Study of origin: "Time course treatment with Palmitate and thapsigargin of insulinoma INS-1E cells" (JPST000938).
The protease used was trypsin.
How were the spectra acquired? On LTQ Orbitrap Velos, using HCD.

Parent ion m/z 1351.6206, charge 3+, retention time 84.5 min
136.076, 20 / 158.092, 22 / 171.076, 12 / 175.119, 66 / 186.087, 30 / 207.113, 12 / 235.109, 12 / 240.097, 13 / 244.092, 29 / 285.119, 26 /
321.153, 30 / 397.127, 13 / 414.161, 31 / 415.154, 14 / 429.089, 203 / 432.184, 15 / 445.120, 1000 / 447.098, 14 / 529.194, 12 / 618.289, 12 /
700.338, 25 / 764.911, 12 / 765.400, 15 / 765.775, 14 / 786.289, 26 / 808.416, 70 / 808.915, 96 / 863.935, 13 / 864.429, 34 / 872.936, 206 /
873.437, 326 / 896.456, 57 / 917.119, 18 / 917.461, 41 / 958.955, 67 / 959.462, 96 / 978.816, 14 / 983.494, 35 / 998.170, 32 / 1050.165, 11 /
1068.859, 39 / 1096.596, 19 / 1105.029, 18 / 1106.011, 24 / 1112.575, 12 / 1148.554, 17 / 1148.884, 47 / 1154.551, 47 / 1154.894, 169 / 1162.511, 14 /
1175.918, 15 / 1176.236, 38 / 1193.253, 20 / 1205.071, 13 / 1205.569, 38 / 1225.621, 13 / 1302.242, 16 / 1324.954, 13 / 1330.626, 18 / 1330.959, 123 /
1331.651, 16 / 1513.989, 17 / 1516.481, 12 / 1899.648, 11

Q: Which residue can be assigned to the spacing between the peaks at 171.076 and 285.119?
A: A residue mass of 114.043, that of asparagine (N), matches the observed gap of 114.043.

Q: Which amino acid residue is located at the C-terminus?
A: Arginine [R].

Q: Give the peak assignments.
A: imm. Y (136.076); y1-NH3 (158.092); b2 (171.076); y1 (175.119); b3 (285.119); y2-NH3 (321.153); b4 (414.161); b5 (529.194); y5 (700.338); b7 (786.289); y13++ (808.416); y13++ isotope (808.915); y14-H2O++ (863.935); y14-NH3++ (864.429); y14++ (872.936); y14++ isotope (873.437); y7 (896.456); y16++ (958.955); y16++ isotope (959.462); y8 (983.494); y20++ (1205.071); y20++ isotope (1205.569); y10 (1225.621)

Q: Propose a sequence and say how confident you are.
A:
#1 [Acetyl]-GANEDQEM[Oxidation]ELEALRSIYEGDESFRELSPVSFQYR, probability 99%

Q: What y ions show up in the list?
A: y1, y5, y7, y8, y10, y13, y14, y16 and y20.

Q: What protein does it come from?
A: RWD domain-containing protein 4 (Rwdd4, Q569B7, Rattus norvegicus), residues 2 to 35.

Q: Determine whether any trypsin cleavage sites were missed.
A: Cleavage did not occur after R14 and R24; the total is 2.